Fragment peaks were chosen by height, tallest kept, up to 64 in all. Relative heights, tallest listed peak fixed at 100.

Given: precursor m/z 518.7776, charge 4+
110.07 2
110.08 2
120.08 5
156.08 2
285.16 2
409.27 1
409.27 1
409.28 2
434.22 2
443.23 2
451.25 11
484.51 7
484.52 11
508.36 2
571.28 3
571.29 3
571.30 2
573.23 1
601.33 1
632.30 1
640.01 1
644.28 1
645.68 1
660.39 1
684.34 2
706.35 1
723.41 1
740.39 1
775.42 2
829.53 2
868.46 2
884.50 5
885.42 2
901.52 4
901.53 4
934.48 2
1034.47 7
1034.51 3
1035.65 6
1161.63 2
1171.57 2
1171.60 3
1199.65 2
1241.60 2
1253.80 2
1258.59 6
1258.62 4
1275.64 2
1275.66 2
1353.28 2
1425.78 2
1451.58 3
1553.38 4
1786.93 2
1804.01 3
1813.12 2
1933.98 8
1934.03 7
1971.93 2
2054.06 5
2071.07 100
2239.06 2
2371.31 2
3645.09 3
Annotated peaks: 156.08 [y1], 443.23 [y3], 571.28 [y4], 684.34 [y5], 1171.57 [y9], 901.52 [b7], 451.25 [b7^2], 1275.64 [b10], 409.27 [b3-NH3], 884.50 [b7-NH3], 1258.62 [b10-NH3], 110.07 [H immonium], 120.08 [F immonium]
Interpretation: IRRVFNDCRDIIQRMH
Confidence in the match: fairly high
Modified residues: none | Precursor mass error: +6.4 ppm | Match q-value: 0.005 | Precursor neutral mass: 2071.081 Da | Stretches of unproven order: I1-D7, C8-D10, R14-M15

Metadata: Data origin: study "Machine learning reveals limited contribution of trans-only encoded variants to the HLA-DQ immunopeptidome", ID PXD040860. The biological source of the sample is Homo sapiens. Sample conditions: run type: fraction series; strain: IHW09063; material: HLA-homozygous B lymphoblastoid cells; medium: RPMI with 15% fetal bovine serum and sodium pyruvate; extract: HLA-DQ-bound peptides (SPVL3 antibody affinity eluate); fraction: RP-HPLC fraction 22. Proteolytic digestion was not part of the sample preparation. Source instrument: TripleTOF 5600.